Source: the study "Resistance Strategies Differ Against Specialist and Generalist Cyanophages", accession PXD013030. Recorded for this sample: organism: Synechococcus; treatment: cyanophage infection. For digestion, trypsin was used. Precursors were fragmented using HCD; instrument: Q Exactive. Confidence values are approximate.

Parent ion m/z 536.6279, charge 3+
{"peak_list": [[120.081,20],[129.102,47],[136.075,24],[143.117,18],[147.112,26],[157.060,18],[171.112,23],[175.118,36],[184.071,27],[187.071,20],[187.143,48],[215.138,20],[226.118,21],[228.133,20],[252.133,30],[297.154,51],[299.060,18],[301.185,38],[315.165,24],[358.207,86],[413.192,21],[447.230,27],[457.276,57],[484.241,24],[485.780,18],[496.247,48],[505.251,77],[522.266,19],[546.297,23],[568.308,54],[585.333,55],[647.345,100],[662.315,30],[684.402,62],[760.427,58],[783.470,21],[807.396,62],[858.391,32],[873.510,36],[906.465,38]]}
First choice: [+57.0215]-EKPQVGEVVQVGPGK
Match confidence: low, 50%
Alternatives: EK[+57.0215]PQVGEVVQVGPGK (very low, 25%); E[+57.0215]KPQVGEVVQVGPGK (very low, 10%)
Localization is not certain.
Precursor neutral mass: 1606.862 Da
Peaks accounted for under the best match: 129.102 = y1-H2O, 147.112 = y1, 187.071 = b1, 226.118 = internal PQ, 228.133 = internal QV, 297.154 = b2-H2O, 301.185 = y3, 315.165 = b2, 358.207 = y4, 457.276 = y5, 522.266 = b4-H2O, 568.308 = y6-NH3, 585.333 = y6, 684.402 = y7, 783.470 = y8, 807.396 = b7-H2O, 906.465 = b8-H2O